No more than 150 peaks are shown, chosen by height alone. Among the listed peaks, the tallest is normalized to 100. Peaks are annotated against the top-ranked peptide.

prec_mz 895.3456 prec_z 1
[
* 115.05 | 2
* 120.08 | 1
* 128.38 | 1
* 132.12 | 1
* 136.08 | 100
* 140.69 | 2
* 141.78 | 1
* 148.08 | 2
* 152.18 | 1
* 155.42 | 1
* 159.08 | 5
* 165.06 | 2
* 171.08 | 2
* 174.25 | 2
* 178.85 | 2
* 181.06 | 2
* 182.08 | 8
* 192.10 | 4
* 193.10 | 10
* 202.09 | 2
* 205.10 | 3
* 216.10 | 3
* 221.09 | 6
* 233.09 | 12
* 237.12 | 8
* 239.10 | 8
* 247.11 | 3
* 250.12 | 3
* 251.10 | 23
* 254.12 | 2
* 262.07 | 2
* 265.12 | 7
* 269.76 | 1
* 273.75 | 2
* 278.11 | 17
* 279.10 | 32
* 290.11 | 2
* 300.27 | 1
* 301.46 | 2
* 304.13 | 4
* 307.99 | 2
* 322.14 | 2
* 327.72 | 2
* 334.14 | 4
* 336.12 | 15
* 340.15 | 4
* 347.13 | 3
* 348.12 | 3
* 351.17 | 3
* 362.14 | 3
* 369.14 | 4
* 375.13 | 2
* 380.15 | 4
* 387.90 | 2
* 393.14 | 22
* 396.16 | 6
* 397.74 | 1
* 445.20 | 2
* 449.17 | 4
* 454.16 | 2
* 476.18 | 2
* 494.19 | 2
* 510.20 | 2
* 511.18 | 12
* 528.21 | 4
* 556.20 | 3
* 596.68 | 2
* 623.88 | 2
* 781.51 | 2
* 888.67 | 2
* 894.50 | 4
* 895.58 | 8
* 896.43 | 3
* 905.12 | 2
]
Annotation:
182.08 y1
239.10 y2
340.15 y3
115.05 b2
278.11 b3
393.14 b4
556.20 b5
221.09 y2-H2O
322.14 y3-H2O
375.13 b4-H2O
250.12 a3
528.21 a5
159.08 internal-TG
237.12 internal-YT-CO
247.11 internal-YT-H2O
251.10 internal-YD-CO
265.12 internal-YT
279.10 internal-YD
336.12 internal-GYD
362.14 internal-DYT-H2O
380.15 internal-DYT
136.08 immonium Y
Call: GGYDYTGY - 0.99
Formula: C41H50N8O15 | Bond coverage: 6 of 7

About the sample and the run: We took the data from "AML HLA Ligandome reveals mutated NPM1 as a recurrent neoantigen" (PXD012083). Source species: Homo sapiens. No protease digestion was performed before the peptides were measured. MS2 fragmentation method: HCD.